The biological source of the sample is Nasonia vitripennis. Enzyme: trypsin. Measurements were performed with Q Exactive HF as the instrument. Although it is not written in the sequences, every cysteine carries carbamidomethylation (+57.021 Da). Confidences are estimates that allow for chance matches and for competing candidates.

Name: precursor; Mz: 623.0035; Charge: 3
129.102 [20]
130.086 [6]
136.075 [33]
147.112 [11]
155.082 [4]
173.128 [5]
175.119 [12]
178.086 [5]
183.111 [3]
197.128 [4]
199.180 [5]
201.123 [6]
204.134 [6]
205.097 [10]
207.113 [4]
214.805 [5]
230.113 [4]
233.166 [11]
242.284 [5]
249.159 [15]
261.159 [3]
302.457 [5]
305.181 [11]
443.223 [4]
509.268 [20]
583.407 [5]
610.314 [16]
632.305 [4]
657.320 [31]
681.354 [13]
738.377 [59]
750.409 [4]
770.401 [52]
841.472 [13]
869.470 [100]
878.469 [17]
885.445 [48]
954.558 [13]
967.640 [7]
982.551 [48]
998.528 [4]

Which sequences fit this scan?
- (+42.01)-TERLDLVIFGATGFTGK (prob. 0.99)

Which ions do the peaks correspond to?
- 869.470: b7
- 738.377: y8
- 770.401: b6
- 885.445: y9
- 982.551: b8
- 657.320: b5
- 509.268: y5
- 129.102: y1-H2O
- 610.314: y6
- 841.472: a7
- 954.558: a8
- 681.354: y7
- 147.112: y1
- 305.181: y3
- 233.166: internal IF-CO
- 205.097: internal FG
- 130.086: y1-NH3
- 204.134: y2
- 230.113: internal GAT
- 998.528: y10
- 443.223: y9(2+)
- 261.159: internal IF

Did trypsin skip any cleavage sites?
After R3; 1 in total.

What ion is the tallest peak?
m/z 869.470 represents b7, namely the first 7 residues (TERLDLV), charge 1+.

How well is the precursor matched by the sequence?
Taking 623.0035 as the calculated m/z, the error equals 0.0 ppm.

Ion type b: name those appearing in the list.
b5, b6, b7 and b8.